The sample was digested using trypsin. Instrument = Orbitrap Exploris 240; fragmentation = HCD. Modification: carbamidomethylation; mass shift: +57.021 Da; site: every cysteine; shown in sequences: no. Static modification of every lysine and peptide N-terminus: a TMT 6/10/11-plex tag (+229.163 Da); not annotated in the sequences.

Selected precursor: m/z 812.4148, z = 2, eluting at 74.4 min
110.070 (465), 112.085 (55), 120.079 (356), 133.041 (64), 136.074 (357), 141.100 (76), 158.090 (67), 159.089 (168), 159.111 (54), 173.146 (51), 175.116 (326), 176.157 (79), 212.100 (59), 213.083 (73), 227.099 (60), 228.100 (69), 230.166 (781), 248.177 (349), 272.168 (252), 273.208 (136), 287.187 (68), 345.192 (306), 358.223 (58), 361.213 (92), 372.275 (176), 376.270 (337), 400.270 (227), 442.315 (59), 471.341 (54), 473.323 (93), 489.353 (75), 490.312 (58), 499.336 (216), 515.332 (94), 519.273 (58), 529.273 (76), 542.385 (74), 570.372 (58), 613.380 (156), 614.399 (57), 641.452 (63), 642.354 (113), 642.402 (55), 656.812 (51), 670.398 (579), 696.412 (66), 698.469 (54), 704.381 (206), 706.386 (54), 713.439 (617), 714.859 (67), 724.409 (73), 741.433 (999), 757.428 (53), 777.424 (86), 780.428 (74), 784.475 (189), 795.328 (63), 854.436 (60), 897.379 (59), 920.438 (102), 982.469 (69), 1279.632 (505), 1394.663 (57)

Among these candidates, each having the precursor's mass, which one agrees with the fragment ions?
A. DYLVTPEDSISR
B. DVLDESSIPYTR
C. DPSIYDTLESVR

C - DPSIYDTLESVR. Matched b and y ions by option: 3 for A, 3 for B and 9 for C.

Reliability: 0.99
What each peak is:
m/z 112.085: R-NH3 immonium
m/z 136.074: Y immonium
m/z 158.090: y1-NH3
m/z 175.116: y1
m/z 230.166: whole tag
m/z 345.192: b1
m/z 361.213: y3
m/z 529.273: b3
m/z 642.354: b4
m/z 704.381: y6
m/z 920.438: b6
m/z 982.469: y8
m/z 1279.632: y11